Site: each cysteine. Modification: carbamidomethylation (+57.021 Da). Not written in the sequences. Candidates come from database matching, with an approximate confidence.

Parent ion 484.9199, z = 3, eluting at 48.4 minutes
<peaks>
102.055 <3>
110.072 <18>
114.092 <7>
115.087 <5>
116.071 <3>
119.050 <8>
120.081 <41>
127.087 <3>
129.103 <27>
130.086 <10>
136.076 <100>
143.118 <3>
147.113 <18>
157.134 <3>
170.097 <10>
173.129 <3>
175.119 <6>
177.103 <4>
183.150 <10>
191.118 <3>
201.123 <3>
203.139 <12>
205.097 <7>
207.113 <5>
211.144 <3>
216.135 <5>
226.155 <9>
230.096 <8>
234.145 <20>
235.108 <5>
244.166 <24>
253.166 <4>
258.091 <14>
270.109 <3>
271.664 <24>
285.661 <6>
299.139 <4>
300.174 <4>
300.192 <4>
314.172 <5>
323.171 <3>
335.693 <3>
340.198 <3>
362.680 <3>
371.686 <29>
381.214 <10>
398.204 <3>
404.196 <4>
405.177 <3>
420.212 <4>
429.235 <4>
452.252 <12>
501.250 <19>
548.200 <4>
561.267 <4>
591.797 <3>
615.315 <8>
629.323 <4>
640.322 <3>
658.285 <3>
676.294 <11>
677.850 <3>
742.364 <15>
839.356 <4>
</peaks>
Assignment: LRYHGDPIPCPK
Conf.: 0.99
Mods: only the fixed ones
Theoretical neutral mass: 1451.7344 Da
Error: +2.4 ppm
Matched intensity: 55%
Bond coverage: 8 of 11
Species: Equus caballus
Residues whose order the peaks leave open: L1-H4
What each peak is: 110.07 -> H immonium; 127.09 -> b2-NH3 2+; 129.10 -> y1-H2O; 130.09 -> y1-NH3; 136.08 -> Y immonium; 147.11 -> y1; 183.15 -> int PI-CO; 211.14 -> int PI; 226.16 -> y2-H2O; 230.10 -> int PC-CO; 244.17 -> y2; 253.17 -> b2-NH3; 258.09 -> int PC; 270.11 -> int GDP; 285.66 -> b4 2+; 314.17 -> b5 2+; 362.68 -> b6-H2O 2+; 371.69 -> b6 2+; 404.20 -> y3; 420.21 -> b7 2+; 501.25 -> y4; 742.36 -> b6

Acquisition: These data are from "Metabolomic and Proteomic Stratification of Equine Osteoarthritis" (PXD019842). The sample derives from Equus caballus. Proteins were digested with trypsin. Instrument of acquisition: Q Exactive.